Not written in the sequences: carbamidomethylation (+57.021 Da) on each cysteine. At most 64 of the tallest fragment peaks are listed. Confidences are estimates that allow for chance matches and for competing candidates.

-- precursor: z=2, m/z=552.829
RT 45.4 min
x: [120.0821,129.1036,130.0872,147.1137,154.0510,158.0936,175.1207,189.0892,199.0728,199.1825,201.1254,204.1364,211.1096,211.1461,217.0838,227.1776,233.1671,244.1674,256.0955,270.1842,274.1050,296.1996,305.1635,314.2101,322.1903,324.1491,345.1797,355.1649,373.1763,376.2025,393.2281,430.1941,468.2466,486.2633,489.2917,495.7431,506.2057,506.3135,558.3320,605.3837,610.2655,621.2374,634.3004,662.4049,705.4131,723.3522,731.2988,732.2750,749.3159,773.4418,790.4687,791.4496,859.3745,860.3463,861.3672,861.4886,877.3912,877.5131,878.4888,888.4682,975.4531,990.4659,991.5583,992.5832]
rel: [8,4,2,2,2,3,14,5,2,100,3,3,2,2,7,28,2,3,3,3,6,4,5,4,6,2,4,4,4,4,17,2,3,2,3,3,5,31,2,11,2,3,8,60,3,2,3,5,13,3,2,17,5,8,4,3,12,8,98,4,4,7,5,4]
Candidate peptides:
#1 LLSQ(+0.98)GVIAFR, confident
Molecular formula: C51H85N13O14
Monoisotopic mass: 1103.6339 Da
Explained intensity: 75%
Source protein: S-phase kinase-associated protein 2 (SKP2, Q13309)
Protein positions: 155-164
Residues whose order the peaks leave open: none
Ions assigned:
y1+ +R	175.1207
y2+ +F	322.1903
y3+ +A	393.2281
y4+ +I	506.3135
y5+ +V	605.3837
y6+ +G	662.4049
y7+ +Q(+0.98)	791.4496
y8+ +S	878.4888
y9+ +L	991.5583
b2+ +LL	227.1776
b3+ +S	314.2101
y1-NH3+	158.0936
y2-NH3+	305.1635
y3-NH3+	376.2025
y4-NH3+	489.2917
b3-H2O+	296.1996
a2+	199.1825
int SQ(+0.98)-CO	189.0892
int SQ(+0.98)-H2O	199.0728
int LS	201.1254
int SQ(+0.98)	217.0838
int SQ(+0.98)G-H2O	256.0955
int GVI	270.1842
int SQ(+0.98)G	274.1050
int SQ(+0.98)GV	373.1763
imm(F)	120.0821

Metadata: Organism: Homo sapiens. The protease here was trypsin. Fragmentation: HCD.